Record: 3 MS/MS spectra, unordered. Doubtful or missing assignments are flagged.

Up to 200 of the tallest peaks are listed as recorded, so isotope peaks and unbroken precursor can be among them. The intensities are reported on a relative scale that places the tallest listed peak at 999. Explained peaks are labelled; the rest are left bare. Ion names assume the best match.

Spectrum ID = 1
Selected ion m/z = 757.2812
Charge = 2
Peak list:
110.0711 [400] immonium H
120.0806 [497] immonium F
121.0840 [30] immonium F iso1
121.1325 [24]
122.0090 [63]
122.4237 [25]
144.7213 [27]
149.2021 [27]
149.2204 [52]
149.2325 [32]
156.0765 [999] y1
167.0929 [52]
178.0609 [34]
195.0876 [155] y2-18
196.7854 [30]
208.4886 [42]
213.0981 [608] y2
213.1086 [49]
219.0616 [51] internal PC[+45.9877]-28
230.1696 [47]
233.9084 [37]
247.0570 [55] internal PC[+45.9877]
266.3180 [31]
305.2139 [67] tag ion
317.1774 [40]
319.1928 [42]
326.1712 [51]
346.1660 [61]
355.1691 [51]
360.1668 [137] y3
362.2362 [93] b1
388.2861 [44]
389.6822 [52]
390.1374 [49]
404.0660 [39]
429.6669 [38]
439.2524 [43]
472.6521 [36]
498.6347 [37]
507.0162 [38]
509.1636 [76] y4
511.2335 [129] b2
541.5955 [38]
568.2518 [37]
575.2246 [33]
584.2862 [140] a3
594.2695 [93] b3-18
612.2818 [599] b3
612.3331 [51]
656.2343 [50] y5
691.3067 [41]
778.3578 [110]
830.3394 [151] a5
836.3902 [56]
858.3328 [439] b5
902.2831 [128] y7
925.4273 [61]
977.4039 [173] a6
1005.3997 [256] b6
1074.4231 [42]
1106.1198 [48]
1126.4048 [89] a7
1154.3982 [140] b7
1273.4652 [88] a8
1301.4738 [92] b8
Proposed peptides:
#1 [+304.2071]-GC[+45.9877]TPC[+45.9877]FC[+45.9877]FGH [90%]
Precursor neutral mass: 1512.548 Da

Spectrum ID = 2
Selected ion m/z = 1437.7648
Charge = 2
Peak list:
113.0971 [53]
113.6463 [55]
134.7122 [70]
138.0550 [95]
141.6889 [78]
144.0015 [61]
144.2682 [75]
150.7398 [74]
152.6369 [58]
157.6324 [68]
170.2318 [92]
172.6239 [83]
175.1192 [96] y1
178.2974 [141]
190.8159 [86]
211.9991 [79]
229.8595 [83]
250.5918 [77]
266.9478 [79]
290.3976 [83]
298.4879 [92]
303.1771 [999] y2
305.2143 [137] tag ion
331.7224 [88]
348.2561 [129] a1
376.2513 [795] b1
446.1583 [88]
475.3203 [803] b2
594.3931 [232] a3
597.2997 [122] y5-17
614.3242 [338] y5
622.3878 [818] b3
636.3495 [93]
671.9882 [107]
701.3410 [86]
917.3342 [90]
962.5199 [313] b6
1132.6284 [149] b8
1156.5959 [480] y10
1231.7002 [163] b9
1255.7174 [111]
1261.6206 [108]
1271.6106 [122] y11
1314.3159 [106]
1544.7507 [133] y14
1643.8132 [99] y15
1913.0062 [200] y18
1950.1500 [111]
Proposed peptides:
#1 [+304.2071]-AVFPQN[+0.9840]GLVVSSVDVQSVEPVDQR [98%]
Modified residues: a TMTpro tag on the N-terminus and deamidation on N6
Mass error: +1.9 ppm
Bond coverage: 12 of 23
Precursor neutral mass: 2873.515 Da

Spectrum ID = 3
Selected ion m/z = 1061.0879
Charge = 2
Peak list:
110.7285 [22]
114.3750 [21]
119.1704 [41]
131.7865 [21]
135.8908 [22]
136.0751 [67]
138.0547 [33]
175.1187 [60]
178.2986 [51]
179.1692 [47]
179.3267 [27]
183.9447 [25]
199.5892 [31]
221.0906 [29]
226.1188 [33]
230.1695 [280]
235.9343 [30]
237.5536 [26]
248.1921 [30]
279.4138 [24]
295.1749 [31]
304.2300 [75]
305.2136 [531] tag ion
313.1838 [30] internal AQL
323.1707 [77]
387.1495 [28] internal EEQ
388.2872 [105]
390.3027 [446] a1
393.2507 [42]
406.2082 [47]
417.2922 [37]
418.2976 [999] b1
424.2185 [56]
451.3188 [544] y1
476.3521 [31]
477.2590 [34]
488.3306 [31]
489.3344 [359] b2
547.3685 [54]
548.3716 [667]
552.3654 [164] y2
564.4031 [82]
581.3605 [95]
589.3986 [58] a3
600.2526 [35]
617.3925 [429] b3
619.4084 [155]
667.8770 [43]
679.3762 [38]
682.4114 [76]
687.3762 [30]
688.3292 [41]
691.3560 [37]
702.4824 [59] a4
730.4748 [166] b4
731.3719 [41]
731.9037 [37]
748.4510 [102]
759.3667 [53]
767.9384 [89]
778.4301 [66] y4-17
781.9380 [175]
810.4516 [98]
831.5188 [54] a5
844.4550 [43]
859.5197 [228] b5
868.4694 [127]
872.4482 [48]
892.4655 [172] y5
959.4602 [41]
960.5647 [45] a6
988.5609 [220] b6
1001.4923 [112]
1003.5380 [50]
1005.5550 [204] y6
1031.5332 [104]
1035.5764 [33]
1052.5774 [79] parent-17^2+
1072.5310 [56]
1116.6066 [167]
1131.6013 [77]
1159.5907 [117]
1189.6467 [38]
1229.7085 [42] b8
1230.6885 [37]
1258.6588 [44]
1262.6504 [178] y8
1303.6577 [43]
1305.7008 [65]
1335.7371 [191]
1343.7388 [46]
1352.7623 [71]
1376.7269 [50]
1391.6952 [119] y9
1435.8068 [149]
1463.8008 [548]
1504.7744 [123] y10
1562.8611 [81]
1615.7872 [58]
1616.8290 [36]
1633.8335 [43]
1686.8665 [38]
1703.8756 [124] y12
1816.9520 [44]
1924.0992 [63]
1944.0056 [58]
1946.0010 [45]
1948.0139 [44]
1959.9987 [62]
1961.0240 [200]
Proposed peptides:
#1 [+304.2071]-IAQLEEQLD[-18.0106]NETK[+304.2071] [80%]
#2 [+304.2071]-IAQLEEQLDNE[-18.0106]TK[+304.2071] [5%]
Too few site-determining ions to place the modification firmly.
Precursor neutral mass: 2120.161 Da

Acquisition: The material is from Mus musculus. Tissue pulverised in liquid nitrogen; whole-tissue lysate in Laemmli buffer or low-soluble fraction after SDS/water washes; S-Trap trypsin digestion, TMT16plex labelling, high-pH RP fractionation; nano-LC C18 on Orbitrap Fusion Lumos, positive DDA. enzyme=trypsin. Instrument of acquisition: Orbitrap Fusion Lumos.